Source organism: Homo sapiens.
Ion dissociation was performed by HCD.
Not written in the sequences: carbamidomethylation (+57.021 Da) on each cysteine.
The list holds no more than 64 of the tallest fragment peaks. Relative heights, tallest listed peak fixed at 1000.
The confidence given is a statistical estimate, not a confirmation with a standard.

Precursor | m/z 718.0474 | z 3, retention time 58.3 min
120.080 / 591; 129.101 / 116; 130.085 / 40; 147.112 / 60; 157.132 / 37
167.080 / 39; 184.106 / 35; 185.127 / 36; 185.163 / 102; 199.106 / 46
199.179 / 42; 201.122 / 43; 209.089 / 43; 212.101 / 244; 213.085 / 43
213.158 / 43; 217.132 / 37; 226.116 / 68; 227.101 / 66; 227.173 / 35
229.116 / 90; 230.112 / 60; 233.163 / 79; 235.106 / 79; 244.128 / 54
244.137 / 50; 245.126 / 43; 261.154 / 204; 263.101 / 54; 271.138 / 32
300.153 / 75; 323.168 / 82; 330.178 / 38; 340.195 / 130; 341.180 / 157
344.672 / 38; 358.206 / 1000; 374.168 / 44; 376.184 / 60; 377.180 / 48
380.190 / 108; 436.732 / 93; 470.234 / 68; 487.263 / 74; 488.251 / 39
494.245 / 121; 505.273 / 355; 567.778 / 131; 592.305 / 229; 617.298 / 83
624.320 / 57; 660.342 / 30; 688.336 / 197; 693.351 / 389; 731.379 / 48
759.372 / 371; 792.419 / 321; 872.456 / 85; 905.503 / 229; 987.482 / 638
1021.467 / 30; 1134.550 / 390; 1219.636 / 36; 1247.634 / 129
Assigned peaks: 120.080 -> immonium F; 129.101 -> y1-H2O; 130.085 -> y1-NH3; 147.112 -> y1; 157.132 -> internal AL-CO; 184.106 -> internal PN-CO; 185.127 -> internal AL; 185.163 -> internal LV-CO; 199.106 -> internal PE-CO; 199.179 -> internal IL-CO; 201.122 -> internal VT; 209.089 -> internal PE-H2O; 212.101 -> internal PN; 213.158 -> internal LV; 217.132 -> internal FP-CO; 227.101 -> internal PE; 227.173 -> internal IL; 229.116 -> internal LD; 235.106 -> internal SF; 244.128 -> y2-NH3; 244.137 -> b2; 245.126 -> internal FP; 261.154 -> y2; 263.101 -> internal DF; 300.153 -> internal ALD; 340.195 -> y3-H2O; 341.180 -> y3-NH3; 344.672 -> b6 2+; 358.206 -> y3; 374.168 -> internal PEF; 376.184 -> internal LDF; 380.190 -> b7 2+; 436.732 -> b8 2+; 470.234 -> b4; 487.263 -> y4-H2O; 488.251 -> y4-NH3; 494.245 -> b9 2+; 505.273 -> y4; 567.778 -> b10 2+; 592.305 -> y5; 617.298 -> b5; 624.320 -> b11 2+; 660.342 -> a6; 688.336 -> b6; 693.351 -> y6; 731.379 -> a7; 759.372 -> b7; 792.419 -> y7; 872.456 -> b8; 905.503 -> y8; 987.482 -> b9; 1134.550 -> b10; 1219.636 -> a11; 1247.634 -> b11
Best hit: SRPEFAALDFILVTSFPNK
Match confidence: near certain, 99%
Mods: none
Elemental formula: C101H154N24O28
Calculated mass: 2151.1364 Da
Precursor error: -7.5 ppm
Cleavages seen: 16 of 18
Neutral mass: 2151.120 Da
Order taken from the database: S1-R2, P3-E4